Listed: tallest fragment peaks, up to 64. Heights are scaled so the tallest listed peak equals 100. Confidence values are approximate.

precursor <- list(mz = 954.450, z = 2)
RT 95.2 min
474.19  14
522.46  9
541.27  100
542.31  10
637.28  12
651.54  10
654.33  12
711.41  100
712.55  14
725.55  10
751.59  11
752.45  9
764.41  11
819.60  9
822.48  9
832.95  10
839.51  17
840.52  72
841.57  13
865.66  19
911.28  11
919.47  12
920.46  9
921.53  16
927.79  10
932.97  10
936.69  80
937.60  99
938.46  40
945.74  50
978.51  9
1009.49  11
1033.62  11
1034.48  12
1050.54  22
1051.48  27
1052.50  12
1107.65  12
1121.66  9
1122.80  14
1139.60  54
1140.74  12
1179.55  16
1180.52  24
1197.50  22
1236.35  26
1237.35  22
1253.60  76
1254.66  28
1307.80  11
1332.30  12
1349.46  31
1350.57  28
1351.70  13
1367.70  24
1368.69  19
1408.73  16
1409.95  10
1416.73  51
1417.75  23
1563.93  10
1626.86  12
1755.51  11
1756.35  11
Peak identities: y4 541.27 | y5 654.33 | y6 711.41 | y7 840.52 | y9 1139.60 | y10 1253.60 | y11 1416.73 | y12 1563.93 | y13^2+ 832.95 | b9 1197.50 | b11 1367.70 | b13 1626.86 | y7-18 822.48 | b4-18 474.19 | b5-18 637.28 | b8-18 1050.54 | b8-17 1051.48 | b9-18 1179.55 | b9-17 1180.52 | p-18^2+ 945.74 | y4 M+1 542.31 | y6 M+1 712.55 | y7 M+1 841.57 | b8-17 M+1 1052.50 | y9 M+1 1140.74 | b11 M+1 1368.69 | y11 M+1 1417.75
Ranked matches:
1) ENTFYNWLEGLC[+57.0215]VEK[+6.0201]	secure
Mods: carbamidomethylation on C12 and a heavy SILAC label on K15
Bonds covered: 10 of 14
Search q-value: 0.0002
Protein match: ERO1-like protein alpha (Ero1a, Q8R180)
Organism: Mus musculus
Precursor neutral mass: 1906.885 Da

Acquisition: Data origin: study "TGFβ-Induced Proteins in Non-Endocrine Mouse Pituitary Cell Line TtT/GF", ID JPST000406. Species of origin: Mus musculus. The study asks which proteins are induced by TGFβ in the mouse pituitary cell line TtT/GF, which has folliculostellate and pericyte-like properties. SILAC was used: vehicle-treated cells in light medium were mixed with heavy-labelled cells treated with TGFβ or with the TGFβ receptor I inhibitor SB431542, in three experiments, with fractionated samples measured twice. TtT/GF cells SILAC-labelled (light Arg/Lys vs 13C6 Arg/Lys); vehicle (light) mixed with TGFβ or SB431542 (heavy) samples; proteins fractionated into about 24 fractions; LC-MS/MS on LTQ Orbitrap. Sample conditions: strain: TtT/GF; material: cultured cells; silac mix: vehicle (light) and SB431542 TGFβ receptor I inhibitor (heavy); fraction: fraction 3. The protease used was trypsin. Note that the instrument was LTQ Orbitrap. Fragment masses are of low resolution, good to about 0.5 m/z.